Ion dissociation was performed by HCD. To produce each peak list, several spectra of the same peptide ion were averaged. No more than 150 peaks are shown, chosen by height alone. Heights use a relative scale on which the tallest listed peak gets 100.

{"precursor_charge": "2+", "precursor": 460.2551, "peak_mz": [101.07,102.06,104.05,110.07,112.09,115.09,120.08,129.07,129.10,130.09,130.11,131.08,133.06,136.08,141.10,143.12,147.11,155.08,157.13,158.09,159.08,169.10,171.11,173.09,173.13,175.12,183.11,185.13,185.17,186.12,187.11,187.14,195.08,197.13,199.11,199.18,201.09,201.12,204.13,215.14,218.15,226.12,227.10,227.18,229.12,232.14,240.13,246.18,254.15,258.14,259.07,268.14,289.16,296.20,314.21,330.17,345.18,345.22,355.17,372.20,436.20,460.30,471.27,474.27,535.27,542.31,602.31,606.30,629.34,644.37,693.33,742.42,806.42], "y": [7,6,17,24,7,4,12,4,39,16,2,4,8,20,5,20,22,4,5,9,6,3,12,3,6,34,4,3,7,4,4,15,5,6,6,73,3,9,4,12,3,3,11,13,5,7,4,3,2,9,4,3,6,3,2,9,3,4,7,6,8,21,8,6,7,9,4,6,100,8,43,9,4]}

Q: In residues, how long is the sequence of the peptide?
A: It contains 9 residues.

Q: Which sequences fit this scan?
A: LISAVM(ox)GGR
Confidence in the match: near certain, 99%

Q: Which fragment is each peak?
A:
104.05	imm(M)
112.09	imm(R-17)
158.09	y1-17
175.12	y1
199.18	a2
227.18	b2
232.14	y2
240.13	int. SAV-18
258.14	int. SAV
268.14	y5(2+)
289.16	y3
296.20	b3-18
314.21	b3
372.20	y4-64
436.20	y4
471.27	y5-64
535.27	y5
542.31	y6-64
606.30	y6
629.34	y7-64
693.33	y7
742.42	y8-64
806.42	y8

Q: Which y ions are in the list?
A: y1, y2, y3, y4, y5, y6, y7 and y8.

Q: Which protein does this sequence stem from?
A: D-alanyl-D-alanine carboxypeptidase DacA (dacA, P0AEB2), residues 264 to 272.